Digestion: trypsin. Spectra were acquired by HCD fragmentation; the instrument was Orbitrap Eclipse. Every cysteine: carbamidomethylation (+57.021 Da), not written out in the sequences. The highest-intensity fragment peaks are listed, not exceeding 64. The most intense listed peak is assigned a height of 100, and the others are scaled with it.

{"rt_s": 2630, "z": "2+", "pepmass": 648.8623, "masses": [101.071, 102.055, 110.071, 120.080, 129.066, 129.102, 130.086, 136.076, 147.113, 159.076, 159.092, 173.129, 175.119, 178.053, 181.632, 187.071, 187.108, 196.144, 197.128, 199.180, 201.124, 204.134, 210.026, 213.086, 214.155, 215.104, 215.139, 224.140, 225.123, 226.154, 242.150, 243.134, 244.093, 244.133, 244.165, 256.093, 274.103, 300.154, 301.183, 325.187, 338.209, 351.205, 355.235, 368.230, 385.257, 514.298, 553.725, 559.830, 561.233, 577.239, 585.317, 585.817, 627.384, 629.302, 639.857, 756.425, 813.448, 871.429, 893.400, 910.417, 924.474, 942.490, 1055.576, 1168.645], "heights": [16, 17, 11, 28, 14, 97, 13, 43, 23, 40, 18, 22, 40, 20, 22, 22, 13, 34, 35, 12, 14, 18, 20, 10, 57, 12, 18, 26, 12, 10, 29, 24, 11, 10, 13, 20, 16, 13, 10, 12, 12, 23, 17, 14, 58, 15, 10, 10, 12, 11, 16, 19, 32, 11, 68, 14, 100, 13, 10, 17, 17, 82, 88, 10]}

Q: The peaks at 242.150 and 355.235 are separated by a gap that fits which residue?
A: A gap of 113.085 fits leucine or isoleucine (L/I), residue mass 113.084.

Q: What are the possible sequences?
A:
- QLLEGELEPLR	99%

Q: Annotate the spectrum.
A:
101.071 a1
102.055 imm(E)
159.076 internal EG-CO
175.119 y1
187.071 internal EG
214.155 a2
215.139 internal LE-CO
224.140 b2-H2O
225.123 b2-NH3
242.150 b2
243.134 internal LE
300.154 internal LEG
338.209 b3-NH3
355.235 b3
368.230 y3-NH3
385.257 y3
514.298 y4
627.384 y5
639.857 precursor-H2O++
756.425 y6
813.448 y7
924.474 y8-H2O
942.490 y8
1055.576 y9

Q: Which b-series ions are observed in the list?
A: b2 and b3.